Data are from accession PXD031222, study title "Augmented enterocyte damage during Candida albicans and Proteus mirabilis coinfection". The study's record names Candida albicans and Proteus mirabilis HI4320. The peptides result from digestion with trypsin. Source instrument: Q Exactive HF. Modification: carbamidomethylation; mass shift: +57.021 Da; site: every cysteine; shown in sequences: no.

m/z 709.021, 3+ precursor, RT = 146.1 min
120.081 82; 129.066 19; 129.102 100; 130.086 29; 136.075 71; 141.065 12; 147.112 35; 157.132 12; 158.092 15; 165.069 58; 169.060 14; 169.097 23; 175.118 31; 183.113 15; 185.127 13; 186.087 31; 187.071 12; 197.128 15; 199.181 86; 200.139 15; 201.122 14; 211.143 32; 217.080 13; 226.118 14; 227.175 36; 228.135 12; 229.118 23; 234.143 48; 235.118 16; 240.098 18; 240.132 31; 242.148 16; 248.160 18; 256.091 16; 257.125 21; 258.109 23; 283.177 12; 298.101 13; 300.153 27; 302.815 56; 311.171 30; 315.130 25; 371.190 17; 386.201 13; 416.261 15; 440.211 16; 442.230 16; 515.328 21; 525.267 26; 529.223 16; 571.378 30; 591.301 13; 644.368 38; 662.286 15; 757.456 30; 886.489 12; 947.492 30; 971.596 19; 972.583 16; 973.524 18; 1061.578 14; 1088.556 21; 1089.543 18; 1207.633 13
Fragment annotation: 147.112 is y_1, 234.143 is y_2, 591.301 is y_5, 947.492 is y_8, 1207.633 is y_10, 662.286 is b_6, 129.102 is y_1-H2O, 130.086 is y_1-NH3, 120.081 is imm. F
Interpretation: M[Oxidation]QGSELQQFIIDKLEDSK, probability 0.90
Mods: oxidation on M1; Elemental formula: C91H149N23O33S; Theoretical neutral mass: 2124.0409 Da; Explained intensity: 22%; Stretches of unproven order: M1-L6, F9-I10, I11-K13, L14-D16
Further peaks fit a co-eluting peptide: ANEVDVPAAAVDSEIEVLQR (3+), giving 175.118 is y_1, 186.087 is b_2, 315.130 is b_3, 416.261 is y_3, 515.328 is y_4, 529.223 is b_5, 644.368 is y_5, 757.456 is y_6, 886.489 is y_7, 973.524 is y_8, 1088.556 is y_9